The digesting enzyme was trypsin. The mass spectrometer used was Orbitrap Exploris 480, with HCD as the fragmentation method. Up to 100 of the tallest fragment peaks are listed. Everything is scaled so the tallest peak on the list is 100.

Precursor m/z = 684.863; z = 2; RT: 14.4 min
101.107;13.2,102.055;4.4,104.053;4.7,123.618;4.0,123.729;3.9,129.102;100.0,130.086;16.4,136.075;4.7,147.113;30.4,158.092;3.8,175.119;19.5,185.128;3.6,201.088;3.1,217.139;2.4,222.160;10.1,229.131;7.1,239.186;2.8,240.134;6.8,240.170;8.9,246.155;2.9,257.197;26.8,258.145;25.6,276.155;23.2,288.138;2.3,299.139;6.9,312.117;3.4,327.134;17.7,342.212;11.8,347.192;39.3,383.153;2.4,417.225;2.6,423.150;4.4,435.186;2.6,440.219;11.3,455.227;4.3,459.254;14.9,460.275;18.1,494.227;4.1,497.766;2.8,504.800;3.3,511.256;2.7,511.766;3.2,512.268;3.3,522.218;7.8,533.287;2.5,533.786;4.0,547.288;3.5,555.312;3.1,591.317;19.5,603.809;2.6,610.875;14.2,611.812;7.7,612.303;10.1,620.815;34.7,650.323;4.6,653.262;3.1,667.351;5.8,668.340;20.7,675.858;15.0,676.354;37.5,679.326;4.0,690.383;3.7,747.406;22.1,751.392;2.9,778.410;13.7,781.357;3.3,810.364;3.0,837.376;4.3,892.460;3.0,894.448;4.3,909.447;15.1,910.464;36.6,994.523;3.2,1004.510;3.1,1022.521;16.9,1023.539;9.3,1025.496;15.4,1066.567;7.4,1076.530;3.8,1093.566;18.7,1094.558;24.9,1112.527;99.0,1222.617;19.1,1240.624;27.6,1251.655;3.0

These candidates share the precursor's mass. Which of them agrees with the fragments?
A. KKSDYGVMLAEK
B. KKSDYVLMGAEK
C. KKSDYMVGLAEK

A, which is KKSDYGVMLAEK. Ion matches (b and y): 23 for A, 17 for B and 20 for C.

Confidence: 0.99
What each peak is: 101.107 [a1], 102.055 [imm. E], 104.053 [imm. M], 129.102 [y1-H2O], 130.086 [y1-NH3], 136.075 [imm. Y], 147.113 [y1], 185.128 [LA internal], 201.088 [AE internal], 239.186 [b2-H2O], 240.170 [b2-NH3], 257.197 [b2], 258.145 [y2-H2O], 276.155 [y2], 288.138 [GVM internal], 347.192 [y3], 423.150 [SDYG internal], 435.186 [DYGV internal], 455.227 [b8 2+], 459.254 [b4], 460.275 [y4], 511.766 [b9 2+], 512.268 [b9 2+ M+1], 547.288 [b10 2+], 591.317 [y5], 611.812 [b11 2+], 612.303 [y11-NH3 2+], 620.815 [y11 2+], 675.858 [parent-H2O 2+], 676.354 [parent-NH3 2+], 690.383 [y6], 747.406 [y7], 778.410 [b7], 892.460 [y8-H2O], 909.447 [b8], 910.464 [y8], 1004.510 [b9-H2O], 1022.521 [b9], 1025.496 [y9], 1076.530 [b10-NH3], 1093.566 [b10], 1112.527 [y10], 1222.617 [b11], 1240.624 [y11]